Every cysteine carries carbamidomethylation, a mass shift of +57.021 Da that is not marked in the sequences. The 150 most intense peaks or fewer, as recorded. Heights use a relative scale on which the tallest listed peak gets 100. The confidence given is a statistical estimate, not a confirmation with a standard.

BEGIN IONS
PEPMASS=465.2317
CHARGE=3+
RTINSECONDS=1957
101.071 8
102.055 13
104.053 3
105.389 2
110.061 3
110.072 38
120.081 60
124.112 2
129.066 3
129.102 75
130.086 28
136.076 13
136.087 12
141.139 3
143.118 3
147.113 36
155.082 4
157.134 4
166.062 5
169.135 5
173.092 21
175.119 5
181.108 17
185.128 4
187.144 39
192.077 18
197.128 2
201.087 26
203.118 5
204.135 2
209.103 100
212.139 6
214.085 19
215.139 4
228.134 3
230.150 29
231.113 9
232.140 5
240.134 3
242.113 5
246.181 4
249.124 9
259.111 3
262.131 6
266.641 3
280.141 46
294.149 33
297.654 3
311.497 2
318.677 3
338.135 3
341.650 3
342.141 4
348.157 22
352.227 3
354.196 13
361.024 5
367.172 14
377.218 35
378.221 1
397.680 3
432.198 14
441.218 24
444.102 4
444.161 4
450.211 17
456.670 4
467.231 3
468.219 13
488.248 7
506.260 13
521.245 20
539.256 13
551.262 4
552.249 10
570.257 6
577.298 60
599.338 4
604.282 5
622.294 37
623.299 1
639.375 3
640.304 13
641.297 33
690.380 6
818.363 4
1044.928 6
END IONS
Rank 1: AHASTATIAEFM(ox)K
Chance of being right: 99%
Next best: -
Chemical formula: C60H96N16O20S
Calculated mass: 1392.6708 Da
Error: +1.8 ppm
Bond coverage: 11 of 12
Observed mass: 1392.673 Da
Fragment assignments:
102.055	Imm-E
104.053	Imm-M
110.072	Imm-H
120.081	Imm-F
129.102	y(1)-18
130.086	y(1)-17
147.113	y(1)
155.082	int. TA-18
157.134	int. IA-28
173.092	int. TA
181.108	a(2)
185.128	int. IA
187.144	int. TI-28
197.128	int. TI-18
201.087	int. AE
209.103	b(2)
215.139	int. TI
230.150	y(2)-64
262.131	b(3)-18
280.141	b(3)
294.149	y(2)
348.157	int. AEF
367.172	b(4)
377.218	y(3)-64
378.221	y(3)-64 isotope
441.218	y(3)
450.211	b(5)-18
468.219	b(5)
506.260	y(4)-64
521.245	b(6)-18
539.256	b(6)
552.249	y(4)-18
570.257	y(4)
577.298	y(5)-64
622.294	b(7)-18
623.299	b(7)-18 isotope
640.304	b(7)
641.297	y(5)
690.380	y(6)-64

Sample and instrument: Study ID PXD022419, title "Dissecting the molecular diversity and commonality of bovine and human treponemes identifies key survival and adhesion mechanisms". Recorded for this sample: material: cell pellet. Proteins were cut into peptides with trypsin. Spectrometer: Q Exactive.